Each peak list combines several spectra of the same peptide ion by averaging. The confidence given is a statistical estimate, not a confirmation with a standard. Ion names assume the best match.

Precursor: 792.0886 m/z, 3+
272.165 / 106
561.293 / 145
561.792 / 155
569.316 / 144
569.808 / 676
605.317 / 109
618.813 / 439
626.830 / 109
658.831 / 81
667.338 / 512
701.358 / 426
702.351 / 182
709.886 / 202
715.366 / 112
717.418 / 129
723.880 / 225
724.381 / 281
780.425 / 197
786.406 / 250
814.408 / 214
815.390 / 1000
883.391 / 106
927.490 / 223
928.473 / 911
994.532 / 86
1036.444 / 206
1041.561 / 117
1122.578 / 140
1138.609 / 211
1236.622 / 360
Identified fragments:
m/z 272.165: y2 +PR
m/z 701.358: y6
m/z 815.390: y7 +N
m/z 928.473: y8 +I
m/z 1041.561: y9 +I
m/z 1138.609: y10 +P
m/z 569.808: y10^2
m/z 626.830: y11^2 +N
m/z 994.532: b9
m/z 1122.578: b11 +GA
m/z 561.792: b11^2
m/z 1236.622: b12 +N
m/z 618.813: b12^2
m/z 667.338: b13^2 +P
m/z 723.880: b14^2 +I
m/z 780.425: b15^2 +I
m/z 561.293: y10-NH3^2
m/z 658.831: b13-NH3^2
m/z 715.366: b14-NH3^2
m/z 786.406: prec-NH3^3
m/z 702.351: y6 M+1
m/z 724.381: b14^2 M+1
Sequences that fit: {"VFELLHSPAGANPIINNSN[Deamidated]LPR": "50%", "VFELLHSPAGANPIINN[Deamidated]SNLPR": "40%"}
Same sequence; the site is what is uncertain.

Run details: Species of origin: Zea mays. Peptides were fragmented with CID.